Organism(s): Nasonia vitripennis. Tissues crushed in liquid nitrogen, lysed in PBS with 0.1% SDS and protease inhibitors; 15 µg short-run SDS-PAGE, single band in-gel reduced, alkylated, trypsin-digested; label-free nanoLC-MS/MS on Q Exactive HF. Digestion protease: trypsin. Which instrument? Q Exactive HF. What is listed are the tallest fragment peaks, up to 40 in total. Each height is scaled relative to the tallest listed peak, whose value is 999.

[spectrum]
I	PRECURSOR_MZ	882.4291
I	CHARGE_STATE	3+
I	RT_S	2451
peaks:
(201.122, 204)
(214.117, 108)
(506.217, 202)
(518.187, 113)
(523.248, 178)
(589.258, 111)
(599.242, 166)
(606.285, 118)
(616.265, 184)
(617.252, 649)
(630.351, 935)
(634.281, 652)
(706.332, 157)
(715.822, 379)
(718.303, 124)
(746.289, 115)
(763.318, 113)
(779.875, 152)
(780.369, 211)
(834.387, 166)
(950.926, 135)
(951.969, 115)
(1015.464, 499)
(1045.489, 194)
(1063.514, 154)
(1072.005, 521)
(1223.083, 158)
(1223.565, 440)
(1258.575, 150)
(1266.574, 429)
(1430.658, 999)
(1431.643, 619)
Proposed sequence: ISSSQLEENVKPSNSPNQSLSEDR
Probability: 90%
Competing matches: none close
Formula: C107H177N33O45; Monoisotopic mass: 2644.2576 Da; Error: +3.0 ppm; Share of listed intensity explained: 48%; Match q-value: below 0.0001; Neutral mass: 2644.265 Da
Assignments:
y4 506.217
y6 +SL 706.332
y7 +Q 834.387
y9 +PN 1045.489
y9^2 523.248
y13 1430.658
y13^2 715.822
y14^2 +K 779.875
y18^2 1015.464
y19^2 +L 1072.005
y22^2 +SSQ 1223.083
y23^2 +S 1266.574
b2 +IS 201.122
y19-17^2 1063.514
internal NV 214.117